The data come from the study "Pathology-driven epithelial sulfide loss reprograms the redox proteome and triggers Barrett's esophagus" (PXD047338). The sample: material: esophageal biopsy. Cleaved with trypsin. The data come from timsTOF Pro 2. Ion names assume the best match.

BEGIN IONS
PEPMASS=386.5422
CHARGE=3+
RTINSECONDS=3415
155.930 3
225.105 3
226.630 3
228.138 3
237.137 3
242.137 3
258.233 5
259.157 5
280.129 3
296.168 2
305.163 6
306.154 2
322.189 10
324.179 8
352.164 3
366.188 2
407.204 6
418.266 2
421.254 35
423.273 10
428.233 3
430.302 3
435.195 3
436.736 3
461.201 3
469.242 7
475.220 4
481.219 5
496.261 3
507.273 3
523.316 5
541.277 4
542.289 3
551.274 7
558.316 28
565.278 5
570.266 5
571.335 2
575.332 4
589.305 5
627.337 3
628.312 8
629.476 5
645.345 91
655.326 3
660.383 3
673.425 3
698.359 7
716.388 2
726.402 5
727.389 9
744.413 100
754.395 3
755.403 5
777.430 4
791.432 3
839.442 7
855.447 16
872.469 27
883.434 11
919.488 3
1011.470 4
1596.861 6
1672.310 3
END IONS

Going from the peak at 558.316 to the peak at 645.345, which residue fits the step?
The gap equals 87.029 and corresponds to serine (S), which has a residue mass of 87.032.

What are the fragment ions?
305.163 y2-NH3, 322.189 y2, 421.254 y3, 428.233 y7-NH3^2, 436.736 y7^2, 496.261 b4-NH3, 558.316 y4, 627.337 y5-H2O, 628.312 y5-NH3, 645.345 y5, 726.402 y6-H2O, 727.389 y6-NH3, 744.413 y6, 855.447 y7-NH3, 872.469 y7

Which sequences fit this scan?
WVQVSHVFR, probability 0.99

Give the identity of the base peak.
The identity of the m/z 744.413 peak is y6: the last 6 residues (VSHVFR), charge 1+.